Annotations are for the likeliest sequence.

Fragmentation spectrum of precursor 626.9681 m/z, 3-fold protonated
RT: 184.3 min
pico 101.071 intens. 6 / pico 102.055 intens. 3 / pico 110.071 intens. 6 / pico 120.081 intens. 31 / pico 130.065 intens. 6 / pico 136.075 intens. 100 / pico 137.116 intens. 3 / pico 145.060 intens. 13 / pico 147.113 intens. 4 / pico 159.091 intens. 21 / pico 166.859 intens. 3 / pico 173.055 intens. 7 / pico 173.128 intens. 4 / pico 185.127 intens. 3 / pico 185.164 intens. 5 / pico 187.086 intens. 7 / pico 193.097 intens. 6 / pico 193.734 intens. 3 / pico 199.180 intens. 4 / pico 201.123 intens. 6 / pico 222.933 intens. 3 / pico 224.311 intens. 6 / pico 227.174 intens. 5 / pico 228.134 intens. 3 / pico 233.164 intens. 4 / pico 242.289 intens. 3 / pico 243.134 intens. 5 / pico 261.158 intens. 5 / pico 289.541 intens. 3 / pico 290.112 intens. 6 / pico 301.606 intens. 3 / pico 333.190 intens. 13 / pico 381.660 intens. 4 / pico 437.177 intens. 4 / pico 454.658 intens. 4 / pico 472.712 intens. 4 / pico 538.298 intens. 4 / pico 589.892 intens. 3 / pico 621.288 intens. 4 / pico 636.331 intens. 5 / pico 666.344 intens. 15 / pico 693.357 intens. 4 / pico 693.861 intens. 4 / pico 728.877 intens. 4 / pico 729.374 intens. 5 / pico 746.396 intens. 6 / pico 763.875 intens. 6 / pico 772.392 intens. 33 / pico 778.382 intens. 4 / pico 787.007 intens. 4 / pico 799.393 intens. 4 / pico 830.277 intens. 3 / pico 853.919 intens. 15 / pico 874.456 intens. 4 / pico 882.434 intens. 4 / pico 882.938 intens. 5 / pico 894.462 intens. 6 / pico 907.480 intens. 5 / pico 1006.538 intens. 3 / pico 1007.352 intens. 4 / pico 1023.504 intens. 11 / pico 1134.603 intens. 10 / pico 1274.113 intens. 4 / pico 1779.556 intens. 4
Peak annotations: 136.075 immonium Y, 772.392 y12^2, 120.081 immonium F, 159.091 immonium W, 853.919 y13^2, 666.344 y4, 145.060 a2, 333.190 y2, 1134.603 y8, 173.055 b2, 763.875 y12-17^2, 101.071 immonium Q, 110.071 immonium H, 636.331 y9^2, 729.374 y11^2 isotope, 907.480 y6, 882.938 y14^2 isotope, 728.877 y11^2, 693.861 y10^2 isotope, 693.357 y10^2, 147.113 y1, 437.177 b8^2, 882.434 y14^2, 621.288 prec-17^3, 228.134 internal QV
Top candidate: N[Deamidated]GYSANHQVIQWFWK - confident, 99%
PTMs: deamidation on N1
Chemical formula: C89H119N23O23
Explained intensity: 66%
Bond coverage: 12 of 14
Protein: E3 ubiquitin-protein ligase NEDD4 (NEDD4, P46934)
Observed mass: 1877.882 Da
Order taken from the database: I10-Q11, W12-F13

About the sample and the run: The sample analysed here came from Homo sapiens. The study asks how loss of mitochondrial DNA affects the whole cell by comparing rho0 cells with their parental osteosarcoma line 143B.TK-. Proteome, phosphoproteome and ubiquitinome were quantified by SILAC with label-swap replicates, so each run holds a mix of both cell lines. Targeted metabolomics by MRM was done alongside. Digestion of the proteins employed trypsin. Ion dissociation was performed by HCD.